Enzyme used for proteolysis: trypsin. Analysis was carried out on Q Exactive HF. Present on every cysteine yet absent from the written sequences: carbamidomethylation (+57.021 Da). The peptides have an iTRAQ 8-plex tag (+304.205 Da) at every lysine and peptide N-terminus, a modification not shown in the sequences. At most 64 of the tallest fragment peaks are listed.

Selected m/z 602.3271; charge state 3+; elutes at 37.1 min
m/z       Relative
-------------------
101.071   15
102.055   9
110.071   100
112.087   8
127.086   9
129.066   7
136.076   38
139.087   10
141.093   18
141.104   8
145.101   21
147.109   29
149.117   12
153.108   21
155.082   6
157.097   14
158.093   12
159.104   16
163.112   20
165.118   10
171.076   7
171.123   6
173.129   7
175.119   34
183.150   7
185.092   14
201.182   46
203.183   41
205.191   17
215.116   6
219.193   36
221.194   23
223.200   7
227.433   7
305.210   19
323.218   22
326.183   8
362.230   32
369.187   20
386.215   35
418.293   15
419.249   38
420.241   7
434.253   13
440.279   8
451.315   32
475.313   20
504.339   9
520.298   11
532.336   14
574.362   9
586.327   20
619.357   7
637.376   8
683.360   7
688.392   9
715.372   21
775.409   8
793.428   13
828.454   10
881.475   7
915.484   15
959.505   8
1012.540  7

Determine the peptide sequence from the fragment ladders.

Charge 3+ and m/z 602.3271 put the neutral mass of the precursor at 1803.959 Da.

With water plus a proton (19.018) as the starting point, the y ladder from the C-terminus reads:
y1 175.119: +156.101 = R
y ion 386.215: +211.096 = perhaps N + P (order unknown)
y ion 586.327: +200.112 = perhaps L/I + S, or T + V (order unknown)
y ion 715.372: +129.045 = E
y ion 828.454: +113.082 = L/I
y ion 915.484: +87.030 = S
y ion 1012.540: +97.056 = P
Last y -> MH+ (whole peptide): 792.43 = an unassigned stretch

b ladder, read from the N-terminal end, beginning with a proton (1.007):
b1 419.249: +418.242 = N with the terminal +304.21
b2 532.336: +113.087 = L/I
b3 619.357: +87.021 = S
b5 793.428: +174.071 = maybe S + S

Result: NLS<gap 174.071>PSLE<gap 200.112><gap 211.096>R, incomplete where a mass is shown. Any L could be I.

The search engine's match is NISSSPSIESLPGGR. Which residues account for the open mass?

174.071: SS, 174.064 by calculation
200.112: SL, 200.116 by calculation
211.096: PGG, 211.096 by calculation
Whole peptide: calculated 1803.963 Da, measured 1803.959.

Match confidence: near certain
Peaks accounted for: 102.06 Imm-E | 112.09 Imm-R-NH3 | 158.09 y1-NH3 | 175.12 y1 | 215.12 y2-NH3 | 305.21 intact tag | 369.19 y4-NH3 | 386.22 y4 | 419.25 b1 | 504.34 a2 | 532.34 b2 | 586.33 y6 | 619.36 b3 | 688.39 b4-H2O | 715.37 y7 | 775.41 b5-H2O | 793.43 b5 | 828.45 y8 | 915.48 y9 | 959.51 b7-H2O | 1012.54 y10